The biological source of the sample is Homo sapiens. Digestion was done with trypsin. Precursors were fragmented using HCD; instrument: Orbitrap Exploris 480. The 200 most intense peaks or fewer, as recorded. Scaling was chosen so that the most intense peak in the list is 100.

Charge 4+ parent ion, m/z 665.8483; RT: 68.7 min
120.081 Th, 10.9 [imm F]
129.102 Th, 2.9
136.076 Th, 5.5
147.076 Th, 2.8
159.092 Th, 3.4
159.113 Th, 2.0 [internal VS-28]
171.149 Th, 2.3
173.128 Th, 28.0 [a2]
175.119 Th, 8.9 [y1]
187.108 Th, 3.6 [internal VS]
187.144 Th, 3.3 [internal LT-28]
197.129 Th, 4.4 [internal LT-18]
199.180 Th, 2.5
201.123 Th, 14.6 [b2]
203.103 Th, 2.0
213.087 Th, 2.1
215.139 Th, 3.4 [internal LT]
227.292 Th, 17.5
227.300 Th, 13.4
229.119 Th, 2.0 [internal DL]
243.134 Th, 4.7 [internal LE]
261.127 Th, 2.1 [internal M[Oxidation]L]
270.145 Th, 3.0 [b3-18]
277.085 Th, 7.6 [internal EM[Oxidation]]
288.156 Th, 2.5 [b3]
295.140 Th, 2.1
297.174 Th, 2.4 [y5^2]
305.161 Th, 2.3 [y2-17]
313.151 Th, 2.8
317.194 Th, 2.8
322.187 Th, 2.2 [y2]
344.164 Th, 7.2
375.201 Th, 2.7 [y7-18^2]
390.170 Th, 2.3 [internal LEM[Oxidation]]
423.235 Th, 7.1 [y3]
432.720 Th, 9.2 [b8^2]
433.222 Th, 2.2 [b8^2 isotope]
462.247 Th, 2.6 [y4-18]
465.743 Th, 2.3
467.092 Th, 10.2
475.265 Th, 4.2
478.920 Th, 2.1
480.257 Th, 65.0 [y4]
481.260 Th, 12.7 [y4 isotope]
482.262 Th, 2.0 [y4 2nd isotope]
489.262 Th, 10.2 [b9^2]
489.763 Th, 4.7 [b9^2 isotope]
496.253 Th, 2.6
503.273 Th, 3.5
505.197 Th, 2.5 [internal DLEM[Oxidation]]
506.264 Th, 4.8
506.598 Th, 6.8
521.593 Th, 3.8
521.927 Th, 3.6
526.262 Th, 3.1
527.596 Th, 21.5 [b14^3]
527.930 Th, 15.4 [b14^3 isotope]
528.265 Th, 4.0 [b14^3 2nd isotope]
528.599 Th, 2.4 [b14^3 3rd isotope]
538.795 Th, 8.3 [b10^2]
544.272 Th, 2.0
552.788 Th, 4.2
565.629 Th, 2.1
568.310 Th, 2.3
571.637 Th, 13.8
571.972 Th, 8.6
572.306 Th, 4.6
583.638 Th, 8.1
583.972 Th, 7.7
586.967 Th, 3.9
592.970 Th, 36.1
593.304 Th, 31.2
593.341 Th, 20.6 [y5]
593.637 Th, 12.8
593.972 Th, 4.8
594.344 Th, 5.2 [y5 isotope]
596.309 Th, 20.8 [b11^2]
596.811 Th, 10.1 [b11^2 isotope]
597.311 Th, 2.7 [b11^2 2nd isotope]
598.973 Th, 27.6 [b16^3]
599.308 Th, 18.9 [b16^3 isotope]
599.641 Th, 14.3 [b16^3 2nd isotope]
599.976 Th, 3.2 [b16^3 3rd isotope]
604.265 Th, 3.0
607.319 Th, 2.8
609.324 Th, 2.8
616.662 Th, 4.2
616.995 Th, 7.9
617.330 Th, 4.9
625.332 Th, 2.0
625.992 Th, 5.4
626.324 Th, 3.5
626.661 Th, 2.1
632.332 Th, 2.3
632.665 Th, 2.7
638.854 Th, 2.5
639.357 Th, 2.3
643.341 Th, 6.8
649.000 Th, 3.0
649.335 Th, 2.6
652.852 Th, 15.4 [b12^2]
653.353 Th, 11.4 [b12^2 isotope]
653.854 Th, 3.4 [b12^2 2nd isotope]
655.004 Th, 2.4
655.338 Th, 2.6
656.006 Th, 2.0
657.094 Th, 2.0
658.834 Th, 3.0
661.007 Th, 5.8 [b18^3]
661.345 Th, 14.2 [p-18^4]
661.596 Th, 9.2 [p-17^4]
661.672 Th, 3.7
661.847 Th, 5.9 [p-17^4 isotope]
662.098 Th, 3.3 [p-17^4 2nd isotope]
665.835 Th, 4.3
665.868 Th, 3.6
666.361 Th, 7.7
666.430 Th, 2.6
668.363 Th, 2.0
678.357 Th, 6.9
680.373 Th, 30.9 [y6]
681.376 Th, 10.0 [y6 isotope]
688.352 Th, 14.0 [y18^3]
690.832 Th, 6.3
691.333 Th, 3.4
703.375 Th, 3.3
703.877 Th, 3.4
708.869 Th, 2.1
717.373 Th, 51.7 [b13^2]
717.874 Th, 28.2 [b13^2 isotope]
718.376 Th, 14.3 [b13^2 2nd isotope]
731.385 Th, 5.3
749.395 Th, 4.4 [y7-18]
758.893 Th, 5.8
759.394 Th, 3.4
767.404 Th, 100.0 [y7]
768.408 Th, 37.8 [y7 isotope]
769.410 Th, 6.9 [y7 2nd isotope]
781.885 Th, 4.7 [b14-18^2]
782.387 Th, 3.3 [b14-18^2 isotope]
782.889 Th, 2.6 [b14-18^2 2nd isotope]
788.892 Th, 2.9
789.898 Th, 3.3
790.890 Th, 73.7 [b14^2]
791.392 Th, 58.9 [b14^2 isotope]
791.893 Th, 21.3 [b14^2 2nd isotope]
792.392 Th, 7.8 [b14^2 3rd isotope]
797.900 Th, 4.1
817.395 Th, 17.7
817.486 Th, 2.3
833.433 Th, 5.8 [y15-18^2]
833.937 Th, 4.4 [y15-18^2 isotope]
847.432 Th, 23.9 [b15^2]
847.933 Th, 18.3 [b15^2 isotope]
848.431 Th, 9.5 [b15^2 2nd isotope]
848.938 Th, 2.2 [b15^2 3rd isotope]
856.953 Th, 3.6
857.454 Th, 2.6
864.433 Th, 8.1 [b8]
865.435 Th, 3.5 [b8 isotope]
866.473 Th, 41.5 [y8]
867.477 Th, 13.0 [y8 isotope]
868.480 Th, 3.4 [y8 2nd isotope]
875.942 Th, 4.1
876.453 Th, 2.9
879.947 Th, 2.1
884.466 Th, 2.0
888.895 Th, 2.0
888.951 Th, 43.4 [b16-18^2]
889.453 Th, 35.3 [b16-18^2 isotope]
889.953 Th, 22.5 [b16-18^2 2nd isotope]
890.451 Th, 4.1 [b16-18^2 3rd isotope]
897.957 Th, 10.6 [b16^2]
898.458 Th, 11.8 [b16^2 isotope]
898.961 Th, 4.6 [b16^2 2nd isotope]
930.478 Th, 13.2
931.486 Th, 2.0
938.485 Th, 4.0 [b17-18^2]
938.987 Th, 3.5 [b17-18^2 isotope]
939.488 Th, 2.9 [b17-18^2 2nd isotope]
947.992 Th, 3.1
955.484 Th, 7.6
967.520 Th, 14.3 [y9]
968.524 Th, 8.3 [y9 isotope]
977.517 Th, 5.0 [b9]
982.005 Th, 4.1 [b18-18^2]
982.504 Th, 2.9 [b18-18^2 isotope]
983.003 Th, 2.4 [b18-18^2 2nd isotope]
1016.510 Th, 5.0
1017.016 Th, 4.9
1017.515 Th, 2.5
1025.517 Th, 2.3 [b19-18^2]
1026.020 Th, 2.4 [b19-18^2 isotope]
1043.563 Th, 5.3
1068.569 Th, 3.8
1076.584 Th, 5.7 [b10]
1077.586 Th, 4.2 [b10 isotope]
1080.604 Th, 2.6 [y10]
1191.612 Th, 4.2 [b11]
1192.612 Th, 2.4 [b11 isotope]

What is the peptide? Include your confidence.
SLSGPREHIVDLEM[Oxidation]LTVSSIGTFR [high]
Probably mixed in: STGLNAVPSQILEGQWAAR/3 at m/z 666.69, with 317.194 y3, 503.273 y4, 544.272 b6, 643.341 b7, 817.395 y7, 930.478 y8, 955.484 b10, 1043.563 y9, 1068.569 b11